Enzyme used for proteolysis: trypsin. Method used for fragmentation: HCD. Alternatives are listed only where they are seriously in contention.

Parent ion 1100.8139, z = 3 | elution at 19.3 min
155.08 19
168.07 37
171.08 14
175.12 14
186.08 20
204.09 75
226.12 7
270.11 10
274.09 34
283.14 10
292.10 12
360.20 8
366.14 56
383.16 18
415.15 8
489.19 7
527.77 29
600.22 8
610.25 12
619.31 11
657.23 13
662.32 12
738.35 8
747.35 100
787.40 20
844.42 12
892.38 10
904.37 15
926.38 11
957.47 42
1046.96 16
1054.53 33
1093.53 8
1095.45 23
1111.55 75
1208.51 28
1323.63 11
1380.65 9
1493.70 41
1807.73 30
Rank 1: GPAGP(ox)P(ox)GGP(ox)GDKGDP(ox)GEDGQP(ox)GPDGPP(ox)GPAGTTGQR 0.30
Fragment assignments: 175.12 [y1], 360.20 [y3], 619.31 [y6], 787.40 [y8], 844.42 [y9], 957.47 [y10], 1054.53 [y11], 527.77 [y11²⁺], 1111.55 [y12], 1323.63 [y14], 662.32 [y14²⁺], 1380.65 [y15], 1493.70 [y16], 747.35 [y16²⁺], 1046.96 [y22²⁺], 155.08 [b2], 226.12 [b3], 283.14 [b4], 1208.51 [b14], 1807.73 [b20], 904.37 [b20²⁺], 1093.53 [y12-H2O], 738.35 [y16-H2O²⁺], 171.08 [int(GP(ox))], 270.11 [int(GPD)], 383.16 [int(P(ox)GPD)], 415.15 [int(DP(ox)GE)], 600.22 [int(P(ox)GEDGQ)]